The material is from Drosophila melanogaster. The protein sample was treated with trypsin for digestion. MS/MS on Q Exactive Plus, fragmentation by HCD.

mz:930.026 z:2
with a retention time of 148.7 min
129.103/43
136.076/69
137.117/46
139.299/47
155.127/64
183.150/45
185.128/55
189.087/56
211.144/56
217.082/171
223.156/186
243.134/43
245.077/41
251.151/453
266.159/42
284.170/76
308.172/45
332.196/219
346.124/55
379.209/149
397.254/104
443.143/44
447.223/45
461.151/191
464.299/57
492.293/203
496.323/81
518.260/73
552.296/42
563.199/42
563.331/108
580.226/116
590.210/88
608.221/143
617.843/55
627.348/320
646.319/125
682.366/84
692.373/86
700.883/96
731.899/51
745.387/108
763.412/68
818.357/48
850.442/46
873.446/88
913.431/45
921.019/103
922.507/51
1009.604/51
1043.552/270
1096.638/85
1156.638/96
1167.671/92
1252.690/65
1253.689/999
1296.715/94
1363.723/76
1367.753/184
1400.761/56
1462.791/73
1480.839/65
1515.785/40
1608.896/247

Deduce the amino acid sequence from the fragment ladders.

The precursor's neutral mass is 1858.037 Da, given m/z 930.026 and charge 2+.

Series: y; read from: C-terminus; start: water plus a proton (19.018):
y1 155.127: +136.109 = K(+8.01)
y2 284.170: +129.043 = E
y3 397.254: +113.084 = L/I
y4 496.323: +99.069 = V
y(n) 1009.604: +513.281 = an open gap
y(n) 1096.638: +87.034 = S
y(n) 1167.671: +71.033 = A
y(n) 1296.715: +129.044 = E
y(n) 1367.753: +71.038 = A
y(n) 1480.839: +113.086 = L/I
y(n) 1608.896: +128.057 = a mass that would fit Q, or A + G
The whole peptide (MH+) lies 250.15 above the last y ion, matching a mass that would fit H + L/I

b-ion series, N-terminus onward, starting at 1.007 (a proton):
b2 251.151: +250.144 = a mass that would fit H + L/I
b3 308.172: +57.021 = G
b4 379.209: +71.037 = A
b5 492.293: +113.084 = L/I
b6 563.331: +71.038 = A
b7 692.373: +129.042 = E
b8 763.412: +71.039 = A
b9 850.442: +87.030 = S
b(n) 1363.723: +513.281 = an open gap
b(n) 1462.791: +99.068 = V
From the final b ion to the whole peptide (MH+ minus water): 378.24 = an open gap

Together the steps give [gap 250.144]GALAEAS[gap 513.281]VLEK[Label:13C(6)15N(2)], with each open stretch written as its mass. Leu and Ile weigh the same, so both are written L.

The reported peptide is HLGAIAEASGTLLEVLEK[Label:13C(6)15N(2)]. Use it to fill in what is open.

- HL: calculated 250.143, observed 250.144
- GTLLE: calculated 513.280, observed 513.281
Its calculated mass is 1858.029 Da, and the precursor gives 1858.037.

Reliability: 99%
Ions assigned: [(155.127, "y1"), (284.170, "y2"), (397.254, "y3"), (496.323, "y4"), (1009.604, "y9"), (1096.638, "y10"), (1167.671, "y11"), (1296.715, "y12"), (1367.753, "y13"), (1480.839, "y14"), (1608.896, "y16"), (251.151, "b2"), (308.172, "b3"), (379.209, "b4"), (492.293, "b5"), (563.331, "b6"), (692.373, "b7"), (763.412, "b8"), (850.442, "b9"), (617.843, "b13++"), (1363.723, "b14"), (682.366, "b14++"), (1462.791, "b15"), (731.899, "b15++"), (137.117, "y1-H2O"), (266.159, "y2-H2O"), (552.296, "b12-H2O++"), (223.156, "a2"), (464.299, "a5"), (921.019, "p-H2O++"), (185.128, "int(AI)"), (243.134, "int(LE)")]